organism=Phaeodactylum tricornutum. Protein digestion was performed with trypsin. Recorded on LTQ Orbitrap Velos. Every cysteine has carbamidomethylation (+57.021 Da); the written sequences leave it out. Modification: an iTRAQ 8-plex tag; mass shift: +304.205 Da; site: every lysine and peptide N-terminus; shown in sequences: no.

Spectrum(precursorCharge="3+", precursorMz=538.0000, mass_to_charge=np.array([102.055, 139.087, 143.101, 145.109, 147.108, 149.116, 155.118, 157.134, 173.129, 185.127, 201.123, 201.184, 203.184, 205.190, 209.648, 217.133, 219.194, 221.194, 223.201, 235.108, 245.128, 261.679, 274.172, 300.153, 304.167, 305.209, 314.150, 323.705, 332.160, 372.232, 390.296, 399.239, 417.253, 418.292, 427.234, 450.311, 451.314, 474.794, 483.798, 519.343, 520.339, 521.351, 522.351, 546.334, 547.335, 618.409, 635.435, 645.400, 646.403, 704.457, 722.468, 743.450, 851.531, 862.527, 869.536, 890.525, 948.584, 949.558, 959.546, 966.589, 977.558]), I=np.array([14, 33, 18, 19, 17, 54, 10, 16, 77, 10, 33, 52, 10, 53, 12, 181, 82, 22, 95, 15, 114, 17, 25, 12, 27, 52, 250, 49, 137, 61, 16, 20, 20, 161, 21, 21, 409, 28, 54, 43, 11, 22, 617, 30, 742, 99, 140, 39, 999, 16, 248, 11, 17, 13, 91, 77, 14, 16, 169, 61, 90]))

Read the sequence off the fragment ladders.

Precursor m/z 538.0000 at 3+ works out to 1610.978 Da neutral mass.

From a start of water plus a proton (19.018), the y ions read from the C-terminal end:
y1 451.314: +432.296 = K(+304.21)
y2 522.351: +71.037 = A
y3 635.435: +113.084 = L/I
y4 722.468: +87.033 = S
y5 869.536: +147.068 = F
y6 966.589: +97.053 = P
Spacing between the final y ion and MH+: 645.40 = residues not identified by this step

b series, N-terminal residue first, counted from a proton (1.007):
b1 418.292: +417.285 = L/I with the terminal +304.21
b2 547.335: +129.043 = E
b3 646.403: +99.068 = V
b4 743.450: +97.047 = P
b5 890.525: +147.075 = F
b6 977.558: +87.033 = S
Gap from the last b ion to MH+ - H2O: 616.42 = residues not identified by this step

The matched sequence, LEVPFSLAK, has a theoretical mass of 1610.986 Da. Telling L from I takes more than these masses.

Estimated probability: 0.99
Peak identities:
451.314  y1
522.351  y2
261.679  y2++
635.435  y3
722.468  y4
869.536  y5
966.589  y6
483.798  y6++
418.292  b1
547.335  b2
646.403  b3
743.450  b4
890.525  b5
977.558  b6
704.457  y4-H2O
851.531  y5-H2O
948.584  y6-H2O
949.558  y6-NH3
474.794  y6-H2O++
959.546  b6-H2O
390.296  a1
519.343  a2
618.409  a3
862.527  a5
157.134  internal-LA-CO
173.129  internal-SL-CO
185.127  internal-LA
201.123  internal-SL
217.133  internal-PF-CO
235.108  internal-FS
245.128  internal-PF
314.150  internal-PFS-H2O
332.160  internal-PFS
102.055  immonium E
305.209  tag ion